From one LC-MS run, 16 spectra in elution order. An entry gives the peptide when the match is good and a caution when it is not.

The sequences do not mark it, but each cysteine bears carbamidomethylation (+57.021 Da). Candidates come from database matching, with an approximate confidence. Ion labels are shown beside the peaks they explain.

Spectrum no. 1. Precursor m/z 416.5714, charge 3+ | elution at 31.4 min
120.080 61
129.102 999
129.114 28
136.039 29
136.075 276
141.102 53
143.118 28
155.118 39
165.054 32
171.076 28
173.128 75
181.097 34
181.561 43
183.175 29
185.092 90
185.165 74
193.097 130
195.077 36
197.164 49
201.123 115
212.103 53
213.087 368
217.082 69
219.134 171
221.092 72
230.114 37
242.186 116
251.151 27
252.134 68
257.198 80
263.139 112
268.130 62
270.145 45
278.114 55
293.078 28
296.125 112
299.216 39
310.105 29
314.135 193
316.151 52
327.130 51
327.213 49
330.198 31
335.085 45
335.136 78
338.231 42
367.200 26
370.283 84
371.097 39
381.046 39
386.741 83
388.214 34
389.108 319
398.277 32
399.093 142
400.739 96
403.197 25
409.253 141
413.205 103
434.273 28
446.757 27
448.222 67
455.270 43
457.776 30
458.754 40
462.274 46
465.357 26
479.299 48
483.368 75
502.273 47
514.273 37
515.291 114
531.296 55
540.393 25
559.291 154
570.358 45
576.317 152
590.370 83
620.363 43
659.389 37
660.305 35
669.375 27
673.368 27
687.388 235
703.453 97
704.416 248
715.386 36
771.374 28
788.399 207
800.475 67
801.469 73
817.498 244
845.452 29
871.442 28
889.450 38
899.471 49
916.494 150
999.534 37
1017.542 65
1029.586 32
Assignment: no reliable match
Measured neutral mass: 1246.692 Da

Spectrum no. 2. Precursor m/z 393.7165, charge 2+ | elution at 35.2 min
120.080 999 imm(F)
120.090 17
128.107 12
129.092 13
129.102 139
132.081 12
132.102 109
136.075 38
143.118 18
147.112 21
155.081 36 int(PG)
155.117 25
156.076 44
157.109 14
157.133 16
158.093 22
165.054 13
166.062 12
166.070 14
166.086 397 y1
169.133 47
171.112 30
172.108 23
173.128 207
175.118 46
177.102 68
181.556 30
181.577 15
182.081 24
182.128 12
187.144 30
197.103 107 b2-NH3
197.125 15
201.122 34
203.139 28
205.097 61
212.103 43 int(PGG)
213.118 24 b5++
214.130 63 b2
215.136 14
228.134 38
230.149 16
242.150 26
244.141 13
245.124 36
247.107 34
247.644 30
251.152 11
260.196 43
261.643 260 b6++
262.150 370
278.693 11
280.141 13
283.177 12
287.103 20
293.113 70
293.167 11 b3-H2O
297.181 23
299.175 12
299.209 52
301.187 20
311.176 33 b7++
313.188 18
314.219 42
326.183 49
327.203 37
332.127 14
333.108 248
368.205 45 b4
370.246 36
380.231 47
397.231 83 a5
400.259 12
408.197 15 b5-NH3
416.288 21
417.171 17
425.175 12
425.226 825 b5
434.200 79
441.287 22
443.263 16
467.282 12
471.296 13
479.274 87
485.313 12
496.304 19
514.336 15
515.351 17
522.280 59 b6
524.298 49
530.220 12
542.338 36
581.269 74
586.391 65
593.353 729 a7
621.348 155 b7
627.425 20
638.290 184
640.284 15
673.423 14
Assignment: GRPGGPVF [55%]
Measured neutral mass: 785.418 Da

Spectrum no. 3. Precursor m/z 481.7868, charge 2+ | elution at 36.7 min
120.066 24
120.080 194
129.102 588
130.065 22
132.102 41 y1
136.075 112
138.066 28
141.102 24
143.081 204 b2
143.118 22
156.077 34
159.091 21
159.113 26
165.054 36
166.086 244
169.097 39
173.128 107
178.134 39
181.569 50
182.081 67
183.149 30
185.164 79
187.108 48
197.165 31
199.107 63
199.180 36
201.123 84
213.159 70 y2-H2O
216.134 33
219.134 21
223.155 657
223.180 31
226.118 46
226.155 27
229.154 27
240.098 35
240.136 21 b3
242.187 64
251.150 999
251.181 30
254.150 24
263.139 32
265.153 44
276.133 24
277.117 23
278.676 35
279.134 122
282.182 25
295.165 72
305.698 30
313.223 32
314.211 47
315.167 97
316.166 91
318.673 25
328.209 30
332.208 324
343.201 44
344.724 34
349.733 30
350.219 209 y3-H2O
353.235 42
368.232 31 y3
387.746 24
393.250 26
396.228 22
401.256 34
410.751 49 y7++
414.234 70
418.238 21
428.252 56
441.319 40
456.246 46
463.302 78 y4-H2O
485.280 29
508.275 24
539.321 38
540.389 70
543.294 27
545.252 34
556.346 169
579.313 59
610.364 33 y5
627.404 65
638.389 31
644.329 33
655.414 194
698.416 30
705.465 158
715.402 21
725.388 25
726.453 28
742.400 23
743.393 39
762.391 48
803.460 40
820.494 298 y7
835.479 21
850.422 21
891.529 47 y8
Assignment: AAPLELHVL [85%]
Measured neutral mass: 961.559 Da
Order not fixed by the main ion series: E5-L6, H7-V8

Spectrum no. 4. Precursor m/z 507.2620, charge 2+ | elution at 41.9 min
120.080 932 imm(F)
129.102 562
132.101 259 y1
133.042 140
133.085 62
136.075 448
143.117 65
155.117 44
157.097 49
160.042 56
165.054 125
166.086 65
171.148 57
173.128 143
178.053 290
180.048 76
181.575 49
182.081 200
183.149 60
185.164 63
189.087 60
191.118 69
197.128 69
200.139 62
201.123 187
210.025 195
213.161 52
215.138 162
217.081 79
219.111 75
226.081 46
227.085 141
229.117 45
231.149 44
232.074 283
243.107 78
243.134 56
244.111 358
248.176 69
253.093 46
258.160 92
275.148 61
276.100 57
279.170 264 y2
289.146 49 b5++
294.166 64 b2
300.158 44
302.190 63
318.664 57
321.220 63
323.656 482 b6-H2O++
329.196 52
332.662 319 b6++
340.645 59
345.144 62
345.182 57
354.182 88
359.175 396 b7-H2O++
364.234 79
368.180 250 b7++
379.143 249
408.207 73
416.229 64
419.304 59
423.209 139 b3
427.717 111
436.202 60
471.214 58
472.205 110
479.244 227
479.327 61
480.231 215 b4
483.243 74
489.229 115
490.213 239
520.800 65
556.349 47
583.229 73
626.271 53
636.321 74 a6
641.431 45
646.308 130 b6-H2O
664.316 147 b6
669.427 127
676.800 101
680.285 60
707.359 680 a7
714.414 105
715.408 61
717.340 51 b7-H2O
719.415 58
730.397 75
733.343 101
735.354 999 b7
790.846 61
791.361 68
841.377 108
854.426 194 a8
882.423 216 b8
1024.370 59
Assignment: RHEGPSAFL [95%]
Measured neutral mass: 1012.509 Da
Order not fixed by the main ion series: R1-H2

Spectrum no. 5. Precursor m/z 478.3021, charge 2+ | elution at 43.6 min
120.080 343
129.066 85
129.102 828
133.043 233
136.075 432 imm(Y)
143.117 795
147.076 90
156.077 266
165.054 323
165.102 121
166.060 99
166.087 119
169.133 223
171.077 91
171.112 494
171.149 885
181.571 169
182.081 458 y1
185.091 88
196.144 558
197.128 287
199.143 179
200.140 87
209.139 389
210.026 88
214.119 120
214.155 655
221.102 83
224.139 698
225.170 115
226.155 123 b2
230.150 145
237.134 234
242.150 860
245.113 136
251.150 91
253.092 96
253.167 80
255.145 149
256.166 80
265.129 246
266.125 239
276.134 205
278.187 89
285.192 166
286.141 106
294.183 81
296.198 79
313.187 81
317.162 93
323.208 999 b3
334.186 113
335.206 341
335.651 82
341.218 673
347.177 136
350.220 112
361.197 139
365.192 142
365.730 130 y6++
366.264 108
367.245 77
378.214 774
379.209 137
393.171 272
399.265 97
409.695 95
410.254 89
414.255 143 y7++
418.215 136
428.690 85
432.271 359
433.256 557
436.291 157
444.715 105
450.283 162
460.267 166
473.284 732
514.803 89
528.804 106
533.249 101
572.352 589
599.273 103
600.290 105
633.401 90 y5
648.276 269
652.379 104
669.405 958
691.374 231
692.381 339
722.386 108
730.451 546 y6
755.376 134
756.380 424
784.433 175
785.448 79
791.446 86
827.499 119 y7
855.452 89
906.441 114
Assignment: KPPPIKLY [35%]
Measured neutral mass: 954.590 Da

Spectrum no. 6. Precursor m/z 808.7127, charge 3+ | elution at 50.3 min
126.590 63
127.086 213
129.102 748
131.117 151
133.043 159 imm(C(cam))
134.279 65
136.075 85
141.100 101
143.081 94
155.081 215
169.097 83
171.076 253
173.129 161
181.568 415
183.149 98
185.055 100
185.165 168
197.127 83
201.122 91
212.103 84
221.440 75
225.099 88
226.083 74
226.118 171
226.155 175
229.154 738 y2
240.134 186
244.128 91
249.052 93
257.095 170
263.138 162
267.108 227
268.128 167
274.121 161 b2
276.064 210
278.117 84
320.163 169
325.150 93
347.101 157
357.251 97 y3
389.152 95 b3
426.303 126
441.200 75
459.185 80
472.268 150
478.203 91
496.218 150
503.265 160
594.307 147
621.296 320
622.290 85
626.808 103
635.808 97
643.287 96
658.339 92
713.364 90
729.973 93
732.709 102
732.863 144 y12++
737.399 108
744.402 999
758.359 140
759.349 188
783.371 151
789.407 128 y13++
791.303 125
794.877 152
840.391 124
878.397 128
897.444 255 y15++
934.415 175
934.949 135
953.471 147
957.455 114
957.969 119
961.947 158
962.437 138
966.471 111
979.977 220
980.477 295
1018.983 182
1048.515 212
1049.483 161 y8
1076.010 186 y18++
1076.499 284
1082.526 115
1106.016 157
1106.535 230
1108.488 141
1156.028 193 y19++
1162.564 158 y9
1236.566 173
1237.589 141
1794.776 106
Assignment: ICDNQDTISSKLKECCDKPL [99%]
Measured neutral mass: 2423.116 Da
Order not fixed by the main ion series: N4-Q5, D6-T7, S9-K11, K13-D17, P19-L20

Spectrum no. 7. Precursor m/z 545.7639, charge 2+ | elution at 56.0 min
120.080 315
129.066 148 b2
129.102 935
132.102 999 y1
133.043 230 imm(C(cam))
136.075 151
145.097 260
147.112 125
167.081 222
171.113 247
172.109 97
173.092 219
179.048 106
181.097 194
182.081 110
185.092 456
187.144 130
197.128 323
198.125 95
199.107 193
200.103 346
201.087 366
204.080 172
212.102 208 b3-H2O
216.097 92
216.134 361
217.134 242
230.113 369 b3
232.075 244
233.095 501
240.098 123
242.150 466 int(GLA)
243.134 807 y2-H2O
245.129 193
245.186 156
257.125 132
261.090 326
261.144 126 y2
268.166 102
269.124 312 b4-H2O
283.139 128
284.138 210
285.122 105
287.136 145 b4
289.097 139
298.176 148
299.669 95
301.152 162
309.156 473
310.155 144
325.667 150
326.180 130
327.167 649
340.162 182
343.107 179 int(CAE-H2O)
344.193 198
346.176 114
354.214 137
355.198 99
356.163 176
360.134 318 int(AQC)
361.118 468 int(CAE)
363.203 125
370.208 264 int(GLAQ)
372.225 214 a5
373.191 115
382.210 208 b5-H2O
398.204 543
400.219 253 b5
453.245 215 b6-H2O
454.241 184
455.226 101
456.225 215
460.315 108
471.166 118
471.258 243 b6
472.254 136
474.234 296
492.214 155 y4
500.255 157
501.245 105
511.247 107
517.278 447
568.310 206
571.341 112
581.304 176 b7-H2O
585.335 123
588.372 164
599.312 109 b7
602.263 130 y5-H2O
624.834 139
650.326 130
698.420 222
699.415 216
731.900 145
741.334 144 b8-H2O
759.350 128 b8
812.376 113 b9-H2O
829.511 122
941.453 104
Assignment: GATGLAQCAEL [99%]
Measured neutral mass: 1089.513 Da
Order not fixed by the main ion series: G1-A2

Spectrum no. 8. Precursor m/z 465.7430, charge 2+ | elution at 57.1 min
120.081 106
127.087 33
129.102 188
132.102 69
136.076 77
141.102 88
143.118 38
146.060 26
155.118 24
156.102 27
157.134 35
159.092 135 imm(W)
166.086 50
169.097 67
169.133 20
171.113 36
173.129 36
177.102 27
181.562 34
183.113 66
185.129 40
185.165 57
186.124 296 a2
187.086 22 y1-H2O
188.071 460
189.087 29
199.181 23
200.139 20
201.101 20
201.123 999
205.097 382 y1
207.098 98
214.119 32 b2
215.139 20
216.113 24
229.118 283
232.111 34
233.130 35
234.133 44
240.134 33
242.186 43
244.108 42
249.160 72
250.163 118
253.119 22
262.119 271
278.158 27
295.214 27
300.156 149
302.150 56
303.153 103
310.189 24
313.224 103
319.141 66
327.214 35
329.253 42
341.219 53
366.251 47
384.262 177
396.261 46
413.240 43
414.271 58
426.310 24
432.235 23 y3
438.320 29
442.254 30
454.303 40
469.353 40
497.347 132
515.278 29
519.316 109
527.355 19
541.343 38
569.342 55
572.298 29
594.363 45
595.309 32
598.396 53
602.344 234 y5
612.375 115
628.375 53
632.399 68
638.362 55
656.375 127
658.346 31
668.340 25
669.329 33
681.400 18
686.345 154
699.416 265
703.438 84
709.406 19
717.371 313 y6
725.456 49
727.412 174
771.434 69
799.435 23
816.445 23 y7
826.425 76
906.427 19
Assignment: NVDGLRAW [85%]
Measured neutral mass: 929.471 Da
Order not fixed by the main ion series: G4-L5, R6-A7

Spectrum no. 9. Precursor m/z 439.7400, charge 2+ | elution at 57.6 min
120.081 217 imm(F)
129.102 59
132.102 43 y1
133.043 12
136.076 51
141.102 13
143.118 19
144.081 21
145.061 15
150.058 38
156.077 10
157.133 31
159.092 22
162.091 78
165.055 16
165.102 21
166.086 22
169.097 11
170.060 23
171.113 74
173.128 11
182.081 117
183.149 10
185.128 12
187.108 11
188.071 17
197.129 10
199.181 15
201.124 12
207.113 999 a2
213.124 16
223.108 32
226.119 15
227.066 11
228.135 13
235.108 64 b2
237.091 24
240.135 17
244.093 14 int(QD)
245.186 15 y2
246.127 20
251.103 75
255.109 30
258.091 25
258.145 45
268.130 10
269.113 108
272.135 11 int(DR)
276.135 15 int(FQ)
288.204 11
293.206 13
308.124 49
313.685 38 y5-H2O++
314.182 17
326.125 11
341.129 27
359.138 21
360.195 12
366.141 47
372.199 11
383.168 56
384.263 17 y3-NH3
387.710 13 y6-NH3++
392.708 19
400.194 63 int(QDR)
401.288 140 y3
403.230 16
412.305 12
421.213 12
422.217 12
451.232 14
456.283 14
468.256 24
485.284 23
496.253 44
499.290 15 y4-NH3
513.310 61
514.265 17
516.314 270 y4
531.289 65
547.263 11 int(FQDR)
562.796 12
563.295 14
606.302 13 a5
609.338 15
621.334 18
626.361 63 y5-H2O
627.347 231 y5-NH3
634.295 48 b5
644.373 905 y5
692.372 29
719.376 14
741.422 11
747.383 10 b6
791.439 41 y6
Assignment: SFQDRLL [95%]
Measured neutral mass: 877.465 Da
Order not fixed by the main ion series: none

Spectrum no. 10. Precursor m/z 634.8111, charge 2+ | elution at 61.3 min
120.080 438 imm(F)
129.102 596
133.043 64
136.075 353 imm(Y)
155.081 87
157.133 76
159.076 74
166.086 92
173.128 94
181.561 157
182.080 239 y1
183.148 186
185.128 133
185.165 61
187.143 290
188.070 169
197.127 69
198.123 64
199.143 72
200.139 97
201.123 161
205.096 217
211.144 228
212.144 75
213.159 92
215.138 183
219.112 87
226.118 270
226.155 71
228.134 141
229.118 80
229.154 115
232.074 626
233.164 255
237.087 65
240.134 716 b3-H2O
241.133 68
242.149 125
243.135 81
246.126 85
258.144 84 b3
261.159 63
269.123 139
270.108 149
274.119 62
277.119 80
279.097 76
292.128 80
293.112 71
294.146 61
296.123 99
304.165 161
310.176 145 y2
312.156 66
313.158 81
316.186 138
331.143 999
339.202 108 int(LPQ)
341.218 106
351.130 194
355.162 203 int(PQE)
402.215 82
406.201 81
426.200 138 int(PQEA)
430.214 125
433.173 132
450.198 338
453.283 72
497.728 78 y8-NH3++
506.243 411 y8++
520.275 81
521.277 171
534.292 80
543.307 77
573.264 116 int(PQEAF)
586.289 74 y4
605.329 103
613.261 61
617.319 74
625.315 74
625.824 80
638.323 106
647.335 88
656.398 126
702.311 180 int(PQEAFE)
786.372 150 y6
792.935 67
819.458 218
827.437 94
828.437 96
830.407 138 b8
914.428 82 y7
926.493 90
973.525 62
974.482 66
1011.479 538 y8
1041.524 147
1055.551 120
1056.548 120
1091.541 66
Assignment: GSLPQEAFEKY [99%]
Measured neutral mass: 1267.608 Da
Order not fixed by the main ion series: G1-L3, E6-A7
Probably mixed in: TLAKELYPGNY, 2+, precursor 634.83. Ions: b2 215.138, y2 296.123, y4 450.198, y5 613.261, b6 656.398, b7 819.458

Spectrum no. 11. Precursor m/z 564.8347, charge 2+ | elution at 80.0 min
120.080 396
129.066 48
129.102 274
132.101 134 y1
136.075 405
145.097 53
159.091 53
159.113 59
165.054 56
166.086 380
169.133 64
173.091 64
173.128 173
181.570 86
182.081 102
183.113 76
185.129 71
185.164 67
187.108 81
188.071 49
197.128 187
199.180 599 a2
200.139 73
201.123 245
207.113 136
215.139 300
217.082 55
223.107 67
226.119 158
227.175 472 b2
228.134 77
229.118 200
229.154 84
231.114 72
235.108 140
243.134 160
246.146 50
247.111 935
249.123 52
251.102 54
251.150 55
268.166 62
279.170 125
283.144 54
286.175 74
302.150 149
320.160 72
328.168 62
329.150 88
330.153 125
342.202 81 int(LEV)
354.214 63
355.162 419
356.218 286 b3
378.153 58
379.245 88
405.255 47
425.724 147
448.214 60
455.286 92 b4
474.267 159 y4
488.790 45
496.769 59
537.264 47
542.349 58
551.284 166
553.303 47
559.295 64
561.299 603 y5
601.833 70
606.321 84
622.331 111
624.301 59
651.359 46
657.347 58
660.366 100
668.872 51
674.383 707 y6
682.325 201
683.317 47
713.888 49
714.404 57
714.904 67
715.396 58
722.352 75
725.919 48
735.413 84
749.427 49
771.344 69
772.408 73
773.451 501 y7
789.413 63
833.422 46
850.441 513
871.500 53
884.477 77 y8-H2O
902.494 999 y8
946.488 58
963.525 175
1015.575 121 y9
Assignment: LLEVLSGERL [60%] or LLEVISGERL [35%]
The sequence fits with Ile and with Leu.
Measured neutral mass: 1127.655 Da

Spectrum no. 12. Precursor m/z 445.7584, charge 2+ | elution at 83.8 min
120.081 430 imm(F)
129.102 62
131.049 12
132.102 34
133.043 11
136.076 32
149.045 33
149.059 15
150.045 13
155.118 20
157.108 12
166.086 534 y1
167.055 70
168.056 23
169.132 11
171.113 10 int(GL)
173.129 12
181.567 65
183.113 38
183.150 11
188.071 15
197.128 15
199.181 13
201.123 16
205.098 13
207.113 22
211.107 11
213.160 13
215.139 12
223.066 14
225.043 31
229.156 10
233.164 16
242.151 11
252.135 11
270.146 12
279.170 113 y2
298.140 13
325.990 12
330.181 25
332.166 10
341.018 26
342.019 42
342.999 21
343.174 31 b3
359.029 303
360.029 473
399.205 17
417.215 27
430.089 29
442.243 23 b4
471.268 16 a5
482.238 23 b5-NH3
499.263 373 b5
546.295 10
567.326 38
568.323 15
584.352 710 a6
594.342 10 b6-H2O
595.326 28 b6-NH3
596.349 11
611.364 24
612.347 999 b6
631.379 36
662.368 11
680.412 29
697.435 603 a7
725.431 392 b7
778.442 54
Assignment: RGEVGLLF [85%]
Measured neutral mass: 889.502 Da
Order not fixed by the main ion series: R1-E3

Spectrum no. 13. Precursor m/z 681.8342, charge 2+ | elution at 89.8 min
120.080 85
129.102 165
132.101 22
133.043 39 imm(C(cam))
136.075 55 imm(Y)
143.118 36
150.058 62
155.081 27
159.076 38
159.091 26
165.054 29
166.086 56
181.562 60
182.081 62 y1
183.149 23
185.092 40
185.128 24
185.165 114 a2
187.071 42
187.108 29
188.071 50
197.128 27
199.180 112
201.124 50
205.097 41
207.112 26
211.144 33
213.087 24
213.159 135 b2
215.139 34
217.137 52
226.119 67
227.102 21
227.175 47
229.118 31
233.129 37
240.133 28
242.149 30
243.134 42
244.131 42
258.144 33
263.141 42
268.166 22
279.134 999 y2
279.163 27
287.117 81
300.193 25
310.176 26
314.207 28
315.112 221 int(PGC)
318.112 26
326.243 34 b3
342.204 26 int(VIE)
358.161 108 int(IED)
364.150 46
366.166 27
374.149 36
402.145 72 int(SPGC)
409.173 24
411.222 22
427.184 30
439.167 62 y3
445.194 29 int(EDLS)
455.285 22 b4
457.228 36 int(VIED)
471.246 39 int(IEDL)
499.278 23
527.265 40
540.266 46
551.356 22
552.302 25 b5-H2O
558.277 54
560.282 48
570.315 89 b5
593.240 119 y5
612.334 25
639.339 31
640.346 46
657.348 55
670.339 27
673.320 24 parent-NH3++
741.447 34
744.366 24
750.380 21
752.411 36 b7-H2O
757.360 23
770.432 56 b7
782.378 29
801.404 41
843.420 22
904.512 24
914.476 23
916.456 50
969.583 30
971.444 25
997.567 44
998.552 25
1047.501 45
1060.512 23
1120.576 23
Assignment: LVIEDLSPGCPY [98%]
Measured neutral mass: 1361.654 Da
Order not fixed by the main ion series: L1-V2, L6-S7, P8-G9

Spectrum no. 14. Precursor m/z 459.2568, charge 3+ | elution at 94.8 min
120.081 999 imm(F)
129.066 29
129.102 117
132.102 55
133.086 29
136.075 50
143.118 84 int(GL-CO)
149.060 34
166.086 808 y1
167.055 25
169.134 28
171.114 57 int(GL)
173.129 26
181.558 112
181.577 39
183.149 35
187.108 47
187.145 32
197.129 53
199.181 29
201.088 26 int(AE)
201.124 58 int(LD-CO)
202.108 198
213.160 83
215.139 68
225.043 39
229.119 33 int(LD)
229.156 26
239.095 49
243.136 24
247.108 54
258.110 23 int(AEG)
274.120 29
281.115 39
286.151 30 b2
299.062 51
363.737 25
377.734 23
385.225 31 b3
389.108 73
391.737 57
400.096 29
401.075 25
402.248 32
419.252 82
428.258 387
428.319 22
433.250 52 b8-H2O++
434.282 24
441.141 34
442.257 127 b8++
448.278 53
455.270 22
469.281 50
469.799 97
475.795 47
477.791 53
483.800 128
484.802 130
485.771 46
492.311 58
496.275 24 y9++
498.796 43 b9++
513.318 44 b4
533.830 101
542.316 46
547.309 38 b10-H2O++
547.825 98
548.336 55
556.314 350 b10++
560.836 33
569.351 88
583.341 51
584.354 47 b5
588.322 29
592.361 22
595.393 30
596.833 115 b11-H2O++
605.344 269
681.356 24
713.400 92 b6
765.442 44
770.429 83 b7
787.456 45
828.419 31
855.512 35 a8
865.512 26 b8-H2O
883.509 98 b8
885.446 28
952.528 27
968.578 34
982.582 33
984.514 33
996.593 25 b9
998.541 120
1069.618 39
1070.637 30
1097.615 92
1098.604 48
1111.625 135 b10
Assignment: ERVKAEGLLDVF [90%] or ERVKAEGILDVF [10%]
The sequence fits with Ile and with Leu.
Measured neutral mass: 1374.749 Da
Order not fixed by the main ion series: E1-R2

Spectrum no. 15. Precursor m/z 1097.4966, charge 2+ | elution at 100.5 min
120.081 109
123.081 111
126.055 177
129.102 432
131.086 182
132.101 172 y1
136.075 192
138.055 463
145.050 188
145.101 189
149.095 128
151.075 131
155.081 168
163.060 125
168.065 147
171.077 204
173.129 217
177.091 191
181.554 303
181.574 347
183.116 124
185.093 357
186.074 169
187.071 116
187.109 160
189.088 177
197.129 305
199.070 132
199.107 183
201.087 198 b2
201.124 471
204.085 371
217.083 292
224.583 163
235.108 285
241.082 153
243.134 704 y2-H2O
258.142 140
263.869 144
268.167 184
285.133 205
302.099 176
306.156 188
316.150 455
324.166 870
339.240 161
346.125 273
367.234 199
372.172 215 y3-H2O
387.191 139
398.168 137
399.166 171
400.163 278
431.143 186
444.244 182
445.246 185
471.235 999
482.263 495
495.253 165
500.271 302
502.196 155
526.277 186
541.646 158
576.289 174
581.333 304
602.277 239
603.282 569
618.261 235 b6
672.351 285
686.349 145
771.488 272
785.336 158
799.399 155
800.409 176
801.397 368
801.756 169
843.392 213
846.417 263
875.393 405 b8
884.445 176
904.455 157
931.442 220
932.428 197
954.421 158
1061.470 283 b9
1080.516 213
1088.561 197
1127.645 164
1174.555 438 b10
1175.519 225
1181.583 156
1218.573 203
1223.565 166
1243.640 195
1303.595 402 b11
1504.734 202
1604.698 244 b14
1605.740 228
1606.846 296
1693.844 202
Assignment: AEQTGMKEWLEGEDLSEEL [90%]
Measured neutral mass: 2192.979 Da
Order not fixed by the main ion series: A1-E2, Q3-M6, K7-E8, G12-D14, L15-E18

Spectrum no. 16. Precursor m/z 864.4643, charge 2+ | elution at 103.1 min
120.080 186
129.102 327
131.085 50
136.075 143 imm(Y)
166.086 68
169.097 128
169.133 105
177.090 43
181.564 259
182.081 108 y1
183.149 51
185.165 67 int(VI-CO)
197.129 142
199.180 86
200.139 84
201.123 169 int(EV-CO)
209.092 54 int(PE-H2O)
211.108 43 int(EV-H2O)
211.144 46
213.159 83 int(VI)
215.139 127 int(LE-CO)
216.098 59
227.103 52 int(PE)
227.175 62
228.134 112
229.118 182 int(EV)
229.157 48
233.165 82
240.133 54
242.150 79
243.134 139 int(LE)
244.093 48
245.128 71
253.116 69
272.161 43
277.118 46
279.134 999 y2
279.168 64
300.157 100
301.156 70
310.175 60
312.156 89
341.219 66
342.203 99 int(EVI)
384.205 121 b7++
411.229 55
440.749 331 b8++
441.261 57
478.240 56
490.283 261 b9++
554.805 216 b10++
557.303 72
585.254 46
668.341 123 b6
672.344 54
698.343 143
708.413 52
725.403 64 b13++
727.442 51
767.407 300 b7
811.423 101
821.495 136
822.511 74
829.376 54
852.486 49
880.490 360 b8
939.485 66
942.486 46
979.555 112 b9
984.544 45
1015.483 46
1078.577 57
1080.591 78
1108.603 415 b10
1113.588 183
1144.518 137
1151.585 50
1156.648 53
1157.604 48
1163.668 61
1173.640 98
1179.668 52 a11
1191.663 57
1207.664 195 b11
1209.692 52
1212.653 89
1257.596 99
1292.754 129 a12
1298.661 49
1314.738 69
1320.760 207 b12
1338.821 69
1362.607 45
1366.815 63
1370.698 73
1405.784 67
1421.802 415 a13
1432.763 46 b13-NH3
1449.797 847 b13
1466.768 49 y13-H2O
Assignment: RSTPPEVIVEVLEPY [99%]
Measured neutral mass: 1726.914 Da
Order not fixed by the main ion series: R1-E6

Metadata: Sample: Homo sapiens. Enzyme: chymotrypsin. Fragmentation: HCD; instrument: Orbitrap Eclipse.